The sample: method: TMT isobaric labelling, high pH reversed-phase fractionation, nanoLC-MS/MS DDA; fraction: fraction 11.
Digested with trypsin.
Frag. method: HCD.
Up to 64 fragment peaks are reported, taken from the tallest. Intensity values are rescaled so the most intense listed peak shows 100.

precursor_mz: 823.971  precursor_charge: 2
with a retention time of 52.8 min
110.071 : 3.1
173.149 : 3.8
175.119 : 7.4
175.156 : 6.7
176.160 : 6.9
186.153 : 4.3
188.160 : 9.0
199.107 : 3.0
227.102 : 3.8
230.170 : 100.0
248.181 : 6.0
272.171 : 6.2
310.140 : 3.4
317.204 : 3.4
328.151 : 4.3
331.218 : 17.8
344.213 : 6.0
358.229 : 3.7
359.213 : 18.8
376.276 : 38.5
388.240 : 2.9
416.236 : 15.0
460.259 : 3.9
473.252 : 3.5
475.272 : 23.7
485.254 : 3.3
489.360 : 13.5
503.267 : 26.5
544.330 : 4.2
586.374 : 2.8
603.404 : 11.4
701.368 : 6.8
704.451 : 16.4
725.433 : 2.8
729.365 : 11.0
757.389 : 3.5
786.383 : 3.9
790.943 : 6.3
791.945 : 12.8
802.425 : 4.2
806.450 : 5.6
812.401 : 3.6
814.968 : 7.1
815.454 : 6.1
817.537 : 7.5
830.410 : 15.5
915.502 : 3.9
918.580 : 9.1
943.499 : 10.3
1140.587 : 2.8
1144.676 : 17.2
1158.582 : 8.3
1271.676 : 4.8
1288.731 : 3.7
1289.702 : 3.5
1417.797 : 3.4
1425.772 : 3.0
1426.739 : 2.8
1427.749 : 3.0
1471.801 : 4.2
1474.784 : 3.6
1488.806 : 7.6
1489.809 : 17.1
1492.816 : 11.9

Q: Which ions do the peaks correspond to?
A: 376.28 (y1), 489.36 (y2), 603.40 (y3), 704.45 (y4), 817.54 (y5), 918.58 (y6), 1144.68 (y8), 1288.73 (y10), 359.21 (b1), 416.24 (b2), 503.27 (b3), 729.37 (b5), 830.41 (b6), 943.50 (b7), 1158.58 (b9), 1271.68 (b10), 586.37 (y3-NH3), 485.25 (b3-H2O), 812.40 (b6-H2O), 331.22 (a1), 388.24 (a2), 475.27 (a3), 701.37 (a5), 915.50 (a7), 814.97 (prec-H2O++), 815.45 (prec-NH3++), 199.11 (internal PE-CO), 227.10 (internal PE), 310.14 (internal PET-H2O), 328.15 (internal PET), 230.17 (intact tag)

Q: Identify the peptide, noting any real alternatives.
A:
#1 [+229.1629]-EGSPETLTNLK[+229.1629] (prob. 0.99)

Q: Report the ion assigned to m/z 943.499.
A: The signal at m/z 943.499 corresponds to b7, namely the first 7 residues (EGSPETL), charge 1+.

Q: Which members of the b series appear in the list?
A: b1, b2, b3, b5, b6, b7, b9 and b10.

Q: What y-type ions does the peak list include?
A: y1, y2, y3, y4, y5, y6, y8 and y10.

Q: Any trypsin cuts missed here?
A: There are none.